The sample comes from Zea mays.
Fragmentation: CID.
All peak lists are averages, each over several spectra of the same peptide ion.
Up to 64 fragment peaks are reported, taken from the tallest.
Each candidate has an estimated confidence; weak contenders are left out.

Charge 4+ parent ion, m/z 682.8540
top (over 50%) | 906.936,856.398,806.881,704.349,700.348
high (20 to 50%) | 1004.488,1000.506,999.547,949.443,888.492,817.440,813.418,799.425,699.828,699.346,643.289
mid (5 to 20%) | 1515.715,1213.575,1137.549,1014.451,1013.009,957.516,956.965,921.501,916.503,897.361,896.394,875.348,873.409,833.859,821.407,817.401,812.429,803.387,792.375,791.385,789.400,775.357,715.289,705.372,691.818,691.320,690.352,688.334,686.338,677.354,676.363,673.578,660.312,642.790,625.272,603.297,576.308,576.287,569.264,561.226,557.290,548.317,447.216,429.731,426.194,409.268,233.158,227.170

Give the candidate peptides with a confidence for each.
* LLEQGYIVTVVDNFHNSVPEALDR | secure

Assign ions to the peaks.
* 227.170 = b2+
* 569.264 = y10++
* 603.297 = y5+
* 642.790 = y11++
* 676.363 = a6+
* 686.338 = b6-H2O+
* 691.320 = y12-NH3++
* 691.818 = y12-NH3++ M+1
* 699.828 = y12++
* 700.348 = y6+
* 704.349 = b6+
* 799.425 = y7+
* 806.881 = y14++
* 817.440 = b7+
* 856.398 = y15++
* 906.936 = y16++
* 916.503 = b8+
* 956.965 = b17-NH3++
* 999.547 = b9-H2O+
* 1000.506 = y9+
* 1004.488 = y18-NH3++
* 1013.009 = y18++
* 1137.549 = y10+

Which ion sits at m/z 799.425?
It is y7+ at m/z 799.425: the last 7 residues (VPEALDR), charge 1+.